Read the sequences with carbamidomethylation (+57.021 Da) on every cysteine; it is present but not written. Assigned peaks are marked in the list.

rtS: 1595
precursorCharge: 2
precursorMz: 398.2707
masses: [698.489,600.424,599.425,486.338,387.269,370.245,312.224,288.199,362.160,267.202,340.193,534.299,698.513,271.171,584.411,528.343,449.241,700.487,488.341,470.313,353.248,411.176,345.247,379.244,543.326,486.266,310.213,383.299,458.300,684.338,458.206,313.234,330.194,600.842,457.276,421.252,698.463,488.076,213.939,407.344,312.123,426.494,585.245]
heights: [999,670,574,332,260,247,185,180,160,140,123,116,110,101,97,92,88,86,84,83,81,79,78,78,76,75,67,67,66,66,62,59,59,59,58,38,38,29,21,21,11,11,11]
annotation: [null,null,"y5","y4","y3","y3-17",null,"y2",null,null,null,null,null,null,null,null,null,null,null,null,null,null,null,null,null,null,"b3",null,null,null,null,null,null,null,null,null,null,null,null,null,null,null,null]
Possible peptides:
1. VPLVVLR (confidence 90%)
Modifications: none
Molecular formula: C38H70N10O8
Calculated mass: 794.5378 Da
Precursor error: -13.8 ppm
Intensity explained: 28%
Bond coverage: 4 of 6
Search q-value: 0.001
Protein match: Transcriptional activator Myb (Myb, A0A087WPA7)
Residues: 473-479
Neutral mass: 794.527 Da

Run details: Species: Mus musculus. Recorded for this sample: material: spleen macrophages; health: beta-thalassemia; genotype: Hbbth3/+ (heterozygous beta1/beta2 globin deletion). Digestion protease: trypsin. The data come from timsTOF Pro 2.